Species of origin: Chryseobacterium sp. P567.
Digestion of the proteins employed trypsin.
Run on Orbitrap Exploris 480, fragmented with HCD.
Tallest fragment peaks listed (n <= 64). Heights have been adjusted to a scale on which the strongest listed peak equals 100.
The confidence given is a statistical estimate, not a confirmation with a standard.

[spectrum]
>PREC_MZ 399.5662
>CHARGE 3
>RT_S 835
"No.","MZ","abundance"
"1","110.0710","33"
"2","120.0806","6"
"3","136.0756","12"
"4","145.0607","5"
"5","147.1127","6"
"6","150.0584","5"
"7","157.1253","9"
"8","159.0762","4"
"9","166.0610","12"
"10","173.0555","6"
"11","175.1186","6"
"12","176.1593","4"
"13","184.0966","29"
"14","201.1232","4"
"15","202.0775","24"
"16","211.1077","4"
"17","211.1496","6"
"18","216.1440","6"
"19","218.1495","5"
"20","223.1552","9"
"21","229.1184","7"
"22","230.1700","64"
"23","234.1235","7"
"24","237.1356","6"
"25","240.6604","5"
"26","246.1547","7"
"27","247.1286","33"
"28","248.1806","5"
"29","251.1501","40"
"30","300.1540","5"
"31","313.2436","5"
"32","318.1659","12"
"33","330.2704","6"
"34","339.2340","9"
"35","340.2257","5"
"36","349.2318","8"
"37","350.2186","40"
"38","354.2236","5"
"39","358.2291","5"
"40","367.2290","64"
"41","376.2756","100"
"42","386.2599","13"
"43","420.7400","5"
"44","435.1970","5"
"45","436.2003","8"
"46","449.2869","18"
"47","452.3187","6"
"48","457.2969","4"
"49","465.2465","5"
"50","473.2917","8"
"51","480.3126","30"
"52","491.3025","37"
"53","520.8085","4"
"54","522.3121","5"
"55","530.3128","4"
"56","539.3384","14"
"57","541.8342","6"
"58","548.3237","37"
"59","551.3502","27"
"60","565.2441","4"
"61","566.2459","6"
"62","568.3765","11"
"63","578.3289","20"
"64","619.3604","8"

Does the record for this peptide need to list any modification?
Yes, this peptide carries a TMT 6/10/11-plex tag on K9.

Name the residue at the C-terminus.
Residue: lysine (K).

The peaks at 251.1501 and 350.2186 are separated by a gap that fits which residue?
A residue mass of 99.0684, that of valine (V), matches the observed gap of 99.0685.

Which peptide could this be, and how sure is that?
IHVVEAGDK[TMT6plex]
Posterior probability: 99%

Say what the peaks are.
y1 = 376.2756, intact tag = 230.1700, b3 = 350.2186, b2 = 251.1501, y2 = 491.3025, y3 = 548.3237, Imm-H = 110.0710, b5 = 578.3289, b4 = 449.2869, a2 = 223.1552, y2-H2O = 473.2917, y4 = 619.3604, y2++ = 246.1547, internal VE = 229.1184, b4-H2O++ = 216.1440, internal HV = 237.1356, internal GD = 173.0555, internal GD-CO = 145.0607, internal HVVE = 465.2465, internal VEA = 300.1540, internal VE-CO = 201.1232, y3-H2O = 530.3128, internal VE-H2O = 211.1077